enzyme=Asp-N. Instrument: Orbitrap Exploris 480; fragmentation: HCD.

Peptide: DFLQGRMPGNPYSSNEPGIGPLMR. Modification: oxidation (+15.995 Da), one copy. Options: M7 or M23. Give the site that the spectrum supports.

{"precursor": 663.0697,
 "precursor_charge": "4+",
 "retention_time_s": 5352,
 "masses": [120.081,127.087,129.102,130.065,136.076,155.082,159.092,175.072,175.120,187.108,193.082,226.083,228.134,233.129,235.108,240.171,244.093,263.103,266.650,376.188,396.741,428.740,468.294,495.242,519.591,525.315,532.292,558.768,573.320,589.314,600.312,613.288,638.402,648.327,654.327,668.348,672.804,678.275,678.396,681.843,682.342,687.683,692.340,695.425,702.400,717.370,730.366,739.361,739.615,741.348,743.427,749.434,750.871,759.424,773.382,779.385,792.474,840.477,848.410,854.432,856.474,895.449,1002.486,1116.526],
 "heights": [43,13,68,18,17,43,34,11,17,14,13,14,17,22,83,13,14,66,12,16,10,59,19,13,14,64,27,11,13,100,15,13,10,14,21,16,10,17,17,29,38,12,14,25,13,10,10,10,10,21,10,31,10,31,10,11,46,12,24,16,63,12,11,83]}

There is a fit between y5 at 589.314, y8 at 856.474 and b10 at 1116.526 and M23, and none between y5 at 589.314, y8 at 856.474 and b10 at 1116.526 and M7. The peptide is DFLQGRMPGNPYSSNEPGIGPLM(+15.99)R; the site is M23.

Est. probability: 0.99
Fragment annotation:
175.120: y1
532.292: y4
266.650: y4 2+
589.314: y5
702.400: y6
759.424: y7
856.474: y8
428.740: y8 2+
263.103: b2
376.188: b3
717.370: b6
848.410: b7
1002.486: b9
1116.526: b10
558.768: b10 2+
468.294: y4-CH4SO
525.315: y5-CH4SO
638.402: y6-CH4SO
695.425: y7-CH4SO
792.474: y8-CH4SO
396.741: y8-CH4SO 2+
235.108: a2
127.087: internal PG-CO
155.082: internal PG
175.072: internal SS
226.083: internal NE-H2O
228.134: internal GIG
244.093: internal NE
678.275: internal PYSSNE
120.081: imm. F
136.076: imm. Y